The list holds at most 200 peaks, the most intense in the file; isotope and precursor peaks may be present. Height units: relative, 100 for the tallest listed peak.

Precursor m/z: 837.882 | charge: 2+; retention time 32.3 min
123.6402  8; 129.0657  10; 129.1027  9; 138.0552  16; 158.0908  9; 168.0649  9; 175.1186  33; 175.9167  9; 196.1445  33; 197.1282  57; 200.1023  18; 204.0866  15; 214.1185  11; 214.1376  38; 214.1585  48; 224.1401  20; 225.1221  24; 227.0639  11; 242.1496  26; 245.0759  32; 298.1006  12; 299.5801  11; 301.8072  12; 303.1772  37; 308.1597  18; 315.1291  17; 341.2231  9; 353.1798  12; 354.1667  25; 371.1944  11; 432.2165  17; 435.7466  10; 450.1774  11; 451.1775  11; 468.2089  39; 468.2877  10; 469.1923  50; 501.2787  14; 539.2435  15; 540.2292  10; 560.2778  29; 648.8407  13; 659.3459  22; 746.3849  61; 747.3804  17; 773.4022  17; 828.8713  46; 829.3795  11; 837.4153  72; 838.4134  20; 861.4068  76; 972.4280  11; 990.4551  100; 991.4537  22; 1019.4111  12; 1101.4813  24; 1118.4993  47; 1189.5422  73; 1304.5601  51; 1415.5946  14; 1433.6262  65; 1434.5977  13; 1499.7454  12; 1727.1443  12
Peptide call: QLEDAQEDSVQEGAR (0.99)
Modified residues: none
Intensity explained: 69%
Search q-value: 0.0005
Species: Mus musculus
Neutral mass: 1673.749 Da
Order not fixed by the main ion series: Q1-L2, G13-A14
Interpreted peaks: int(GA) 129.07, y1-NH3 158.09, y1 175.12, int(AQ) 200.10, a2 214.16, b2-H2O 224.14, b2-NH3 225.12, int(ED-H2O) 227.06, b2 242.15, int(ED) 245.08, y3 303.18, int(DAQ) 315.13, b3-H2O 353.18, b3-NH3 354.17, b3 371.19, y4 432.22, b4-H2O 468.21, b4-NH3 469.19, b5-H2O 539.24, b5-NH3 540.23, y5 560.28, y6 659.35, y7 746.38, prec-H2O(2+) 828.87, prec-H2O(2+) 13C 829.38, y8 861.41, y9-H2O 972.43, y9 990.46, y9 13C 991.45, y10-NH3 1101.48, y10 1118.50, y11 1189.54, y12 1304.56, y13-H2O 1415.59, y13 1433.63

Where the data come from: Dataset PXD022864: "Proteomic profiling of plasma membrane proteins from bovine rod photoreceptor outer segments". Organisms in this study: Bos taurus and Mus musculus. Sample conditions: material: retina serial section; section number: 3. Proteolytic enzyme: trypsin. Instrument and fragmentation method: Q Exactive HF, HCD.